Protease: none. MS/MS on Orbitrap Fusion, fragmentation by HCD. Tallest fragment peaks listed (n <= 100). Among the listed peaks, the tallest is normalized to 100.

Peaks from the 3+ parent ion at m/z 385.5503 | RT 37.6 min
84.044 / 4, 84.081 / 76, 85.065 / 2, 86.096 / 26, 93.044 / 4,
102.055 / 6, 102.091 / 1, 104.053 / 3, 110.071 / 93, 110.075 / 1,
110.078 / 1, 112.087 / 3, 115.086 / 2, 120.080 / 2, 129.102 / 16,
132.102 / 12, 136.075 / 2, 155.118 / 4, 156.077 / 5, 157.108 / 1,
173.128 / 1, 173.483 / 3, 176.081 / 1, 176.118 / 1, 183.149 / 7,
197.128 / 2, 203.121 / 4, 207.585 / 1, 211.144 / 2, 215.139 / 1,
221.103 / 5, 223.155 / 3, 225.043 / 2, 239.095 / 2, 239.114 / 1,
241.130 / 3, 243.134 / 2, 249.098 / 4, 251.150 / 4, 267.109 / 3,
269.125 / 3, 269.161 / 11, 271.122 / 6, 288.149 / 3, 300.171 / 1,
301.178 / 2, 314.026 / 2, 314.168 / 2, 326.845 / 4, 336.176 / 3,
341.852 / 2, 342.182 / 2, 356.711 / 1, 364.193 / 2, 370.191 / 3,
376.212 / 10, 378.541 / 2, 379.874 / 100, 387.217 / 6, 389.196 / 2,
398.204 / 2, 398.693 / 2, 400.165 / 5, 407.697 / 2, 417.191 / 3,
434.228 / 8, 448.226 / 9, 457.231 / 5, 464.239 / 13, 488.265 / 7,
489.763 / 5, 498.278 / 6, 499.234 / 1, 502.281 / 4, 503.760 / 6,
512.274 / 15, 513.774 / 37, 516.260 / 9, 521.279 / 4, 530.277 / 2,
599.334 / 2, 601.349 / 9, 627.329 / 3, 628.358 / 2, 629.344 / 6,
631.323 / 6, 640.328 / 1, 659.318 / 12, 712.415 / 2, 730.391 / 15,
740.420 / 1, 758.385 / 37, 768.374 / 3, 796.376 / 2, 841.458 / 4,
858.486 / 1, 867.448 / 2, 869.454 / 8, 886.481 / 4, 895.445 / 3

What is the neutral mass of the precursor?
Computed: 1153.629 Da. Method: (m/z − 1.00728) × 3.

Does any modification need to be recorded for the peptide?
Modifications to report: none.

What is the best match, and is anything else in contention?
KVMREIEHL (99%)

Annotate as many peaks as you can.
E-H2O immonium	84.044
K-NH3 immonium	84.081
L/I immonium	86.096
E immonium	102.055
M immonium	104.053
H immonium	110.071
R-NH3 immonium	112.087
y1	132.102
b2-NH3	211.144
internal EI-CO	215.139
internal EH-CO	239.114
internal EI	243.134
internal EH-H2O	249.098
y2-H2O	251.150
internal EH	267.109
y2	269.161
internal MR	288.149
b5-NH3^2	314.168
b3-NH3	342.182
parent-NH3^3	379.874
internal VMR	387.217
y3	398.204
internal MRE	417.191
y7^2	464.239
b8-NH3^2	503.760
b8^2	512.274
y8^2	513.774
internal VMRE	516.260
internal MREI	530.277
b5-NH3	627.329
y5	640.328
a7	858.486
b7-NH3	869.454
b7	886.481

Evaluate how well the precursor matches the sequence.
Theory gives m/z 385.5499; the error is then +1.1 ppm.

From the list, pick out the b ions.
b7 and b8.